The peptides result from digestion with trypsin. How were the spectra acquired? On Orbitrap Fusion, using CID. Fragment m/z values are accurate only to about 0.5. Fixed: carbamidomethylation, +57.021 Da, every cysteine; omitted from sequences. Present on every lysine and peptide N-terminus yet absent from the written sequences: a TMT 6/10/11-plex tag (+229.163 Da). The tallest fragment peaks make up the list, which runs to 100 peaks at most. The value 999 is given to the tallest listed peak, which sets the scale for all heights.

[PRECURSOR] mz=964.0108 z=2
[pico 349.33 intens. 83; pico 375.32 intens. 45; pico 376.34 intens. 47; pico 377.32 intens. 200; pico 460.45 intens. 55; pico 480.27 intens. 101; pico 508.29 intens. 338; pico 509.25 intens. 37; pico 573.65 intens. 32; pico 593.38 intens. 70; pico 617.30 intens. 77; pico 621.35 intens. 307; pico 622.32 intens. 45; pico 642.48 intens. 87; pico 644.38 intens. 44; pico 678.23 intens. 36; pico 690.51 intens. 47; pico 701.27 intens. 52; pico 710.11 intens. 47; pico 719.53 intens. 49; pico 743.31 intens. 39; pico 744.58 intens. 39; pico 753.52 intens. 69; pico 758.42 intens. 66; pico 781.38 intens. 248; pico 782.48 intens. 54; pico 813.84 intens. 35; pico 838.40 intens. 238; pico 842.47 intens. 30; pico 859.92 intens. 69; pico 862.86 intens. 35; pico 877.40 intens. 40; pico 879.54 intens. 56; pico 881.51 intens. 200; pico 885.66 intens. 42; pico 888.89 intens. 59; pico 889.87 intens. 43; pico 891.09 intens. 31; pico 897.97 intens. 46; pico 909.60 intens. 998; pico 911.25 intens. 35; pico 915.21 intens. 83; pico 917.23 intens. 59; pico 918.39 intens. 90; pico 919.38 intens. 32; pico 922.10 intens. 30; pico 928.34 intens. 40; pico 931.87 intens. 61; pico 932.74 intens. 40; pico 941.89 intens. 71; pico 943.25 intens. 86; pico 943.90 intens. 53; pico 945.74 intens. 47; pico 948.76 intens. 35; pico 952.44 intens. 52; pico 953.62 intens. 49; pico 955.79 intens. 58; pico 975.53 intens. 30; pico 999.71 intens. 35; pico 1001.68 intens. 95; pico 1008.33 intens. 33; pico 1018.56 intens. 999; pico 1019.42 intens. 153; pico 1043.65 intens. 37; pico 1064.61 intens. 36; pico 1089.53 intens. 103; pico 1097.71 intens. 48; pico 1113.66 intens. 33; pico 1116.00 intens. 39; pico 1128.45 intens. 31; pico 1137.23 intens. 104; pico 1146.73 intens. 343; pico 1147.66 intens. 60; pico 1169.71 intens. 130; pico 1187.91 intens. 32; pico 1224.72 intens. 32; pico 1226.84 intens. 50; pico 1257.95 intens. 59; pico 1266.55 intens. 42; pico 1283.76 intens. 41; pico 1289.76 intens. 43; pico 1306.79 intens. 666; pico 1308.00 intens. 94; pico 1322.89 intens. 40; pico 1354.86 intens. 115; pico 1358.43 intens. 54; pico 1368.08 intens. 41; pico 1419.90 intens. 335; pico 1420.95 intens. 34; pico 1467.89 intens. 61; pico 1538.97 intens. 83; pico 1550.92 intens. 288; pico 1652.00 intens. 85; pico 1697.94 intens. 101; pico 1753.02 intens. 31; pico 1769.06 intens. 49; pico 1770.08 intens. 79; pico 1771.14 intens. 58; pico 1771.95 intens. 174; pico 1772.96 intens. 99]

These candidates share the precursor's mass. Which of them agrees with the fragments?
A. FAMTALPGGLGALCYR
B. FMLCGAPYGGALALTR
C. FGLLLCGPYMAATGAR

Choice B (FMLCGAPYGGALALTR). How many b and y ions match? 5 for A, 26 for B and 4 for C.

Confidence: almost certain, 99%
Annotation:
y10 1018.56
b6 909.60
y13 1306.79
y12 1146.73
b2 508.29
y14 1419.90
b3 621.35
y15 1550.92
b4 781.38
b5 838.40
a6 881.51
b1 377.32
y10 iso1 1019.42
b8 1169.71
b11 1354.86
y11 1089.53
a2 480.27
y10-NH3 1001.68
b14 1652.00
a1 349.33
b13 1538.97
a3 593.38
a4 753.52
y8 758.42
b12 1467.89
y12 iso1 1147.66
y4 460.45
b4 iso1 782.48
b9 1226.84
b3 iso1 622.32
y6 644.38
y13-NH3 1289.76
b10 1283.76
b2 iso1 509.25
y14 iso1 1420.95
y5 573.65
b15 1753.02